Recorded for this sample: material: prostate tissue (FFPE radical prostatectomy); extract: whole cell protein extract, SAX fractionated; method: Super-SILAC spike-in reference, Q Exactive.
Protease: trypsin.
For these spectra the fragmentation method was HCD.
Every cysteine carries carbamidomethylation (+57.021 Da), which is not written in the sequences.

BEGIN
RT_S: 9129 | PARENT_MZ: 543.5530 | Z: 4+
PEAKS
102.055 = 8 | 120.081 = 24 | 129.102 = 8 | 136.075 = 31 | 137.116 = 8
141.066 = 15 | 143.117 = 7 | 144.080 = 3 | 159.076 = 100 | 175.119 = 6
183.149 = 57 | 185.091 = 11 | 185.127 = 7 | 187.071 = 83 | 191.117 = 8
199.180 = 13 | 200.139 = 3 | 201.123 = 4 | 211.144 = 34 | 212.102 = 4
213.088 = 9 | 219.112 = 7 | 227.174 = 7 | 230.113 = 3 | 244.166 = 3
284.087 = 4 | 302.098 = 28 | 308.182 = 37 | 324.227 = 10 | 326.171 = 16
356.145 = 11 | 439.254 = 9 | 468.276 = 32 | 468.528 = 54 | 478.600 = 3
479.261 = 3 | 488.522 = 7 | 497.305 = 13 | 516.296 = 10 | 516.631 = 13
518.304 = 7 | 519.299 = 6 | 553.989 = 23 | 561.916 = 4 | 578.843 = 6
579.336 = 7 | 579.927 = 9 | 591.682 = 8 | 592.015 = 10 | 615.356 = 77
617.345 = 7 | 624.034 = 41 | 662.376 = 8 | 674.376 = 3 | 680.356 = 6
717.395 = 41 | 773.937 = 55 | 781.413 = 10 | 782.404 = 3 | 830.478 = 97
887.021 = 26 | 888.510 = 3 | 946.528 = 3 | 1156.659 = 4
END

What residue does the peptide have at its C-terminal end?
Residue: arginine (R).

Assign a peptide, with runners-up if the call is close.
{"DADPILISLREAYVPSKQR": 0.99}

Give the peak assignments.
m/z 102.055: Imm-E
m/z 136.075: Imm-Y
m/z 159.076: a2+
m/z 175.119: y1+
m/z 183.149: internal PI-CO
m/z 185.091: internal PS
m/z 187.071: b2+
m/z 199.180: internal IL-CO
m/z 201.123: internal IS
m/z 211.144: internal PI
m/z 213.088: internal DP
m/z 227.174: internal IL
m/z 284.087: b3-H2O+
m/z 302.098: b3+
m/z 308.182: y5++
m/z 324.227: internal PIL
m/z 326.171: internal DPI
m/z 439.254: internal DPIL
m/z 468.276: y16++++
m/z 468.528: y16++++ isotope
m/z 478.600: y12+++
m/z 516.296: y13+++
m/z 516.631: y13+++ isotope
m/z 518.304: y4+
m/z 553.989: y14+++
m/z 591.682: y15+++
m/z 592.015: y15+++ isotope
m/z 615.356: y5+
m/z 624.034: y16+++
m/z 662.376: y17+++
m/z 717.395: y12++
m/z 773.937: y13++
m/z 830.478: y14++
m/z 887.021: y15++